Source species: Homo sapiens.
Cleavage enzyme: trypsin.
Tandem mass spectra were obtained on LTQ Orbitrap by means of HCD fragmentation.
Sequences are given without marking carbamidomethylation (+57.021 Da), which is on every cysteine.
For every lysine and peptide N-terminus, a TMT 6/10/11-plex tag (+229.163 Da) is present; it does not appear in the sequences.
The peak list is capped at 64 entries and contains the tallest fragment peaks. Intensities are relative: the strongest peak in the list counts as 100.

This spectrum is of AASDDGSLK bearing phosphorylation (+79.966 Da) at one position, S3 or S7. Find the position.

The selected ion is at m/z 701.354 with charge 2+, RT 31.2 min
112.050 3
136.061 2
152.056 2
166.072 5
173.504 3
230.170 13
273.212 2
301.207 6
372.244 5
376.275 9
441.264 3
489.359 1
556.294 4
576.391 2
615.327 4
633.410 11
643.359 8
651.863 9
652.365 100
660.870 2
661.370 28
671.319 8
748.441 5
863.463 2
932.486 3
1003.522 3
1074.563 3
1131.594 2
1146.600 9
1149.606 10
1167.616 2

The peptide is AAS[+79.9663]DDGSLK, with the modification on S3. A fit to y4 at 633.410, y5 at 748.441 and y6 at 863.463 is obtained with S3 and not with S7.

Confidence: 99%
Peak assignments: 652.365 is prec-H3PO4^2, 230.170 is whole tag, 633.410 is y4, 376.275 is y1, 671.319 is b5-H3PO4, 301.207 is b1, 748.441 is y5, 372.244 is b2, 556.294 is b4-H3PO4, 1003.522 is y8-H3PO4, 932.486 is y7-H3PO4, 441.264 is b3-H3PO4, 863.463 is y6, 273.212 is a1, 576.391 is y3, 489.359 is y2